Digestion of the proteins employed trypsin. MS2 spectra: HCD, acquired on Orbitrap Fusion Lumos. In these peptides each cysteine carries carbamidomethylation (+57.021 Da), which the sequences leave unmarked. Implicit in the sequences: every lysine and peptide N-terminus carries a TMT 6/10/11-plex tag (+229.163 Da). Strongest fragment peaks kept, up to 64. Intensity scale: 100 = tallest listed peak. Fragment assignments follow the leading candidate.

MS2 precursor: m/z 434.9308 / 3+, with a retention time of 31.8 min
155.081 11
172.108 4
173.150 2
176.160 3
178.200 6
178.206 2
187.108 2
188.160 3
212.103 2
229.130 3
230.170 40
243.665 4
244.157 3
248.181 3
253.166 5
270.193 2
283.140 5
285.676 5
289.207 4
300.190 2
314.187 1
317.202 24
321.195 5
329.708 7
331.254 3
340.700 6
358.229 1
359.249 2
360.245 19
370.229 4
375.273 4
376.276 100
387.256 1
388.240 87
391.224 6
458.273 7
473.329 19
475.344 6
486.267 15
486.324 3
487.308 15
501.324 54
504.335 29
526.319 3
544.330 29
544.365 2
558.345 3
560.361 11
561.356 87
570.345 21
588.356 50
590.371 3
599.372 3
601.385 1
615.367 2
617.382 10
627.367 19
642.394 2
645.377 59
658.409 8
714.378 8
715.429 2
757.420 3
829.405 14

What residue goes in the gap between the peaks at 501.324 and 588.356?
The step is 87.032; serine (S) has residue mass 87.032 and matches it.

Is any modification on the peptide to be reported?
No.

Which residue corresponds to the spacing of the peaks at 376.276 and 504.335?
Observed difference: 128.059. Matching residue: glutamine (Q). Residue mass: 128.059.

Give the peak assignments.
376.276 y1 +K, 504.335 y2 +Q, 561.356 y3 +G, 658.409 y4 +P, 329.708 y4^2, 715.429 y5 +G, 458.273 y7^2 +LS, 317.202 b1 +S, 388.240 b2 +A, 501.324 b3 +L, 588.356 b4 +S, 645.377 b5 +G, 359.249 y1-NH3, 486.324 y2-H2O, 487.308 y2-NH3, 244.157 y2-NH3^2, 544.330 y3-NH3, 321.195 y4-NH3^2, 370.229 b2-H2O, 570.345 b4-H2O, 627.367 b5-H2O, 289.207 a1, 360.245 a2, 473.329 a3, 560.361 a4, 617.382 a5, 155.081 internal GP, 212.103 internal GPG, 283.140 internal PGQ, 230.170 tag ion

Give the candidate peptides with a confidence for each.
  SALSGPGQK (99%)